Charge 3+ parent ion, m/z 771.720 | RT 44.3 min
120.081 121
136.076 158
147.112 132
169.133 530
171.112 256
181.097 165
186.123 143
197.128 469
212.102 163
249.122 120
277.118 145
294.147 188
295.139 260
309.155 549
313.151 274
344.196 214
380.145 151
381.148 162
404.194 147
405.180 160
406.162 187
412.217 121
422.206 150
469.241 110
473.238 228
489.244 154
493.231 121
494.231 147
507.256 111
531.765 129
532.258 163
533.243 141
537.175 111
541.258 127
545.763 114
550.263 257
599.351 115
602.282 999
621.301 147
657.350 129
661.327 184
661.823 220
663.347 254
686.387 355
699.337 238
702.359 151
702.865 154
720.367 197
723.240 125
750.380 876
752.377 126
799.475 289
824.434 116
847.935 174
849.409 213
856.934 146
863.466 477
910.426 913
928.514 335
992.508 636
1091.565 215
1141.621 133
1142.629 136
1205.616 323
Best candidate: PVFEEPPNPTNVEISLQQM(ox)K, probability 99%
Explained intensity: 68%; Backbone bonds with an ion: 16 of 19; Protein match: Tropomodulin-2 (TMOD2, Q9NZR1); Position in protein: 174-193; Organism: Homo sapiens
Annotated peaks: 120.081 Imm-F, 147.112 y1, 169.133 a2, 197.128 b2, 212.102 PN internal, 277.118 y2-NH3, 294.147 y2, 295.139 NPT-H2O internal, 309.155 PPN internal, 313.151 NPT internal, 344.196 b3, 404.194 y3-H2O, 405.180 y3-NH3, 406.162 FEE internal, 412.217 PTNV internal, 422.206 y3, 473.238 b4, 507.256 PPNPT internal, 533.243 y4-NH3, 541.258 PTNVE internal, 550.263 y4, 599.351 y5-CH4SO, 602.282 b5, 621.301 PPNPTN internal, 663.347 y5, 699.337 b6, 702.359 y12²⁺, 702.865 y12²⁺+i, 750.380 y6, 863.466 y7, 910.426 b8, 992.508 y8, 1091.565 y9, 1141.621 y10-CH4SO, 1142.629 y10-CH4SO+i, 1205.616 y10

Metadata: The sample derives from Homo sapiens. The proteins were cleaved with trypsin. Which fragmentation method? HCD.